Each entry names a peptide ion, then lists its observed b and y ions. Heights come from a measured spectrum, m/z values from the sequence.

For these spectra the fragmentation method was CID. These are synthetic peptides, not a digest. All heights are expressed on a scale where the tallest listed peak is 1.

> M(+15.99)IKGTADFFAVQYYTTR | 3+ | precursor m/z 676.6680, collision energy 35
261.127 0.07 "b2+"
270.642 0.03 "y4++"
276.167 0.25 "y2+"
352.174 0.05 "y5++"
367.181 0.02 "b7++"
377.214 0.49 "y3+"
389.222 0.10 "b3+"
416.203 0.19 "y6++"
440.715 0.12 "b8++"
446.243 0.05 "b4+"
465.738 0.10 "y7++"
501.256 0.12 "y8++"
514.250 0.37 "b9++"
540.278 0.71 "y4+"
547.291 0.19 "b5+"
549.768 0.73 "b10++"
599.302 1.00 "b11++"
618.328 0.14 "b6+"
648.325 0.39 "y10++"
663.332 0.93 "b12++"
703.341 0.97 "y5+"
705.838 0.14 "y11++"
733.355 0.05 "b7+"
741.357 0.07 "y12++"
744.863 0.80 "b13++"
791.880 0.05 "y13++"
820.391 0.03 "y14++"
826.395 0.66 "b14++"
831.400 0.64 "y6+"
876.919 0.56 "b15++"
880.423 0.20 "b8+"
884.439 0.19 "y15++"
927.443 0.27 "b16++"
930.468 0.19 "y7+"
940.981 0.05 "y16++"
1001.505 0.19 "y8+"
1027.492 0.07 "b9+"
1098.529 0.19 "b10+"
1148.573 0.03 "y9+"
1197.597 0.08 "b11+"

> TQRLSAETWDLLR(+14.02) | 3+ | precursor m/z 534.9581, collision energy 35
189.135 0.14 "y1+"
230.114 0.06 "b2+"
293.669 0.03 "b5++"
302.219 0.32 "y2+"
329.188 0.07 "b6++"
358.708 0.28 "y5++"
386.215 0.06 "b3+"
393.709 0.23 "b7++"
409.232 0.49 "y6++"
415.303 0.70 "y3+"
444.233 0.80 "b8++"
473.753 0.09 "y7++"
499.299 0.09 "b4+"
509.272 0.11 "y8++"
530.330 1.00 "y4+"
552.788 0.01 "y9++"
586.331 0.23 "b5+"
594.786 0.62 "b10++"
609.330 0.03 "y10++"
651.328 0.21 "b11++"
657.368 0.22 "b6+"
687.380 0.15 "y11++"
707.870 0.15 "b12++"
716.409 0.77 "y5+"
751.410 0.03 "y12++"
786.410 0.41 "b7+"
817.457 0.28 "y6+"
887.458 0.29 "b8+"
946.499 0.02 "y7+"
1017.536 0.01 "y8+"

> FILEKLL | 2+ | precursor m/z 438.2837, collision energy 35
132.102 0.02 "y1+"
245.186 0.02 "y2+"
261.160 0.40 "b2+"
308.207 0.01 "y5++"
373.281 0.04 "y3+"
374.244 0.06 "b3+"
502.324 0.10 "y4+"
503.286 0.05 "b4+"
615.408 1.00 "y5+"
631.381 0.01 "b5+"
728.492 0.02 "y6+"
744.465 0.07 "b6+"

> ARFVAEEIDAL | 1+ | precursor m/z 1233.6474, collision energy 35
545.319 0.01 "b5+"
674.362 0.07 "b6+"
803.405 0.10 "b7+"
916.489 0.02 "b8+"
1031.516 1.00 "b9+"
1102.553 0.05 "b10+"

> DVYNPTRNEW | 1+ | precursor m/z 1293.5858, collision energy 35
802.384 0.09 "y6+"
846.410 0.07 "b7+"
916.427 0.02 "y7+"
960.453 0.05 "b8+"
1079.490 0.04 "y8+"
1089.496 0.27 "b9+"
1178.559 1.00 "y9+"

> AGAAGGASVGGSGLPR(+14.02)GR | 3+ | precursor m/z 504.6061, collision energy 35
200.103 0.06 "b3+"
271.140 0.07 "b4+"
328.162 0.05 "b5+"
385.183 0.02 "b6+"
407.238 0.03 "y8++"
435.749 0.12 "y9++"
456.220 0.04 "b7+"
485.283 0.07 "y10++"
528.799 0.20 "y11++"
543.252 0.01 "b8+"
564.318 0.07 "y12++"
592.828 0.30 "y13++"
621.339 1.00 "y14++"
642.321 0.01 "b9+"
656.858 0.34 "y15++"
692.376 0.06 "y16++"
720.887 0.03 "y17++"